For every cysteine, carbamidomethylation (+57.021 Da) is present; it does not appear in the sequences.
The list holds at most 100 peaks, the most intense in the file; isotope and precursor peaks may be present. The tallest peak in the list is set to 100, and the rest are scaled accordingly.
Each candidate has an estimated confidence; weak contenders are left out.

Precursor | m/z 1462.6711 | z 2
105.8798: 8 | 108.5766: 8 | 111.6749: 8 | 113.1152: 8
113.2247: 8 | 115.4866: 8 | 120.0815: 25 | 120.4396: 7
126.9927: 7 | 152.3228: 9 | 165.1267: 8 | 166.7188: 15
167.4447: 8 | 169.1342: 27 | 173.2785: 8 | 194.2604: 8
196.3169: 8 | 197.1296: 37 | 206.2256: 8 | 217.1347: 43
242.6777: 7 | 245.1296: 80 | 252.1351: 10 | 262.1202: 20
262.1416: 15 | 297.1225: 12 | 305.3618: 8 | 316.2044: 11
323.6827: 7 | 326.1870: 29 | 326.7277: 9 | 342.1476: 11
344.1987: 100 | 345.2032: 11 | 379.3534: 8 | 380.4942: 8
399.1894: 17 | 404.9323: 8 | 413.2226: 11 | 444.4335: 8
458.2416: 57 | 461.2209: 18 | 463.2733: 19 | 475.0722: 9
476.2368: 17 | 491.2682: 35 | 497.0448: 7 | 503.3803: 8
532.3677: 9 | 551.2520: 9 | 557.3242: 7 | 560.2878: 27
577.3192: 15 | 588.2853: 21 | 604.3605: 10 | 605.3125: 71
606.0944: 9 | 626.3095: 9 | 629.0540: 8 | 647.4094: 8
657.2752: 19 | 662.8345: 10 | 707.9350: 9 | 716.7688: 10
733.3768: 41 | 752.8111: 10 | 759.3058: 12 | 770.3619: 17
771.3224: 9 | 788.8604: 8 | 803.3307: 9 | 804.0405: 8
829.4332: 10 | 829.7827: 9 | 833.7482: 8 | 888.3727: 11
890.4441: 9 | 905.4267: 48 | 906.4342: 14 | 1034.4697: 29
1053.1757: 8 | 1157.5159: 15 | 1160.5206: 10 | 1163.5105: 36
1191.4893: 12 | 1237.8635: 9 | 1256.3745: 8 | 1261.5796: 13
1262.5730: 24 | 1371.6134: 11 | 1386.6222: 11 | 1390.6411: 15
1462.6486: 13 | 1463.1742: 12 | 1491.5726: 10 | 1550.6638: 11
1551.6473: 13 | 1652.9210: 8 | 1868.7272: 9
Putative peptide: FPVFNPATEEELCQVEEGDKEDVDK (99%)
Molecular formula: C126H190N30O48S
Cleavages seen: 14 of 24
Source protein: Aldehyde dehydrogenase 1A1 (ALDH1A1, P00352)
Position in protein: 38-62
Observed mass: 2923.328 Da
Fragment annotation: imm(F) = 120.0815 | internal-PV-CO = 169.1342 | internal-PV = 197.1296 | a2 = 217.1347 | b2 = 245.1296 | internal-FN = 262.1202 | y2 = 262.1416 | a3 = 316.2044 | b3-H2O = 326.1870 | b3 = 344.1987 | b3 13C = 345.2032 | internal-PATE = 399.1894 | internal-PVFN = 458.2416 | a4 = 463.2733 | y4 = 476.2368 | b4 = 491.2682 | a5 = 577.3192 | b5-NH3 = 588.2853 | b5 = 605.3125 | internal-PATEEE = 657.2752 | y6 = 733.3768 | y8 = 905.4267 | y8 13C = 906.4342 | y9 = 1034.4697 | y10 = 1163.5105 | b11 = 1261.5796 | y11 = 1262.5730 | y12 = 1390.6411 | y13 = 1550.6638

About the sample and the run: Species sampled: Homo sapiens. Sample details: clinical group: histologically normal; time: adult; material: liver; extract: basic reversed-phase peptide fractionation; method: basic reversed-phase fractionation, LTQ Orbitrap Velos; fraction: 02. Proteolytic enzyme: trypsin. Fragmentation was carried out by HCD.